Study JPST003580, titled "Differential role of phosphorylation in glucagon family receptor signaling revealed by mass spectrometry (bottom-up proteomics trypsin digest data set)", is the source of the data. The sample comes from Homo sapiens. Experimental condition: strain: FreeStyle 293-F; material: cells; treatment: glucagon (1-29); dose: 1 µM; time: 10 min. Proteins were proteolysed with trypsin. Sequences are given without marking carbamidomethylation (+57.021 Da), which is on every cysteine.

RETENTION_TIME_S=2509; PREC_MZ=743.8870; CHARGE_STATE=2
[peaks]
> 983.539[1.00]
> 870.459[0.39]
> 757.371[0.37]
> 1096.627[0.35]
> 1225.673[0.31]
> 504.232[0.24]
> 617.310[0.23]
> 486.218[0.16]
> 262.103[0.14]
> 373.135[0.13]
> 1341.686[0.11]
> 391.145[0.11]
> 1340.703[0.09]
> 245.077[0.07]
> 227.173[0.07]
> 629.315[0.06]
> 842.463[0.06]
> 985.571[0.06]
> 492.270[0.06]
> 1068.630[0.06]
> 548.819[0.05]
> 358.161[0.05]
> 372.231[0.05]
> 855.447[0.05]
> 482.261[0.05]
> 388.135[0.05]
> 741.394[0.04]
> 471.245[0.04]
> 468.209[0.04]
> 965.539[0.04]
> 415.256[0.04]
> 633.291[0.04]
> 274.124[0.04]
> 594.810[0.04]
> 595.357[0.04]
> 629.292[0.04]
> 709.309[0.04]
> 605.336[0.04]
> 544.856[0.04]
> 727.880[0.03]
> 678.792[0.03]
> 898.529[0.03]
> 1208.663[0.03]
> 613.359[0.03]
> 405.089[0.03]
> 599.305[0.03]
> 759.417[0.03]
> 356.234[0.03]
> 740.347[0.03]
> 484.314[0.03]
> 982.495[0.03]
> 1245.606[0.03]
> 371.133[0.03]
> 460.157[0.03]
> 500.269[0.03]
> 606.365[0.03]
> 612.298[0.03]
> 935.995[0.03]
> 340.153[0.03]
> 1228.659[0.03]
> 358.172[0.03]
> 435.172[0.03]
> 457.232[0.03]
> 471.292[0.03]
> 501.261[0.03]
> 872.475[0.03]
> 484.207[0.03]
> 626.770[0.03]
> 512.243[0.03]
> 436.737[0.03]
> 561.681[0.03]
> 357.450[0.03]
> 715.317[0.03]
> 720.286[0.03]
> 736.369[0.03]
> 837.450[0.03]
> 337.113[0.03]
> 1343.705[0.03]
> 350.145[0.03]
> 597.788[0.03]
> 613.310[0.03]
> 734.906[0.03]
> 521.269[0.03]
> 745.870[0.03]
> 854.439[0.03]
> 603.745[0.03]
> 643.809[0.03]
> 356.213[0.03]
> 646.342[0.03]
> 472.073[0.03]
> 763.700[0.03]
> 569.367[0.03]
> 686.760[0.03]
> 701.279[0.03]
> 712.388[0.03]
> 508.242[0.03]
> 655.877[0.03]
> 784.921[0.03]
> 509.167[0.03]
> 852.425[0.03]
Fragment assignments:
| m/z | ion |
|---|---|
| 245.08 | y2-NH3 |
| 262.10 | y2 |
| 340.15 | int LED-H2O |
| 358.16 | int LED |
| 373.14 | y3-H2O |
| 388.14 | int EEE |
| 391.15 | y3 |
| 471.25 | int ILED |
| 482.26 | b4-H2O |
| 486.22 | y4-H2O |
| 492.27 | b8²⁺ |
| 500.27 | b4 |
| 504.23 | y4 |
| 548.82 | b9²⁺ |
| 599.31 | y5-H2O |
| 612.30 | b5-NH3 |
| 617.31 | y5 |
| 629.32 | b5 |
| 712.39 | y6-H2O |
| 740.35 | b6-NH3 |
| 757.37 | b6 |
| 842.46 | a7 |
| 870.46 | b7 |
| 965.54 | b8-H2O |
| 983.54 | b8 |
| 1068.63 | a9 |
| 1096.63 | b9 |
| 1208.66 | b10-NH3 |
| 1225.67 | b10 |
| 1245.61 | y10 |
| 1340.70 | b11 |
Assignment: KLEEEQIILEDQ
Confidence: 0.99
Molecular formula: C64H107N15O25
Precursor mass error: +2.1 ppm
Backbone bonds with an ion: 9 of 11
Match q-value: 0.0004
Organism: Homo sapiens
Precursor neutral mass: 1485.759 Da
Peptide ends: one end was not made by the enzyme
Order not shown by the fragments: K1-L2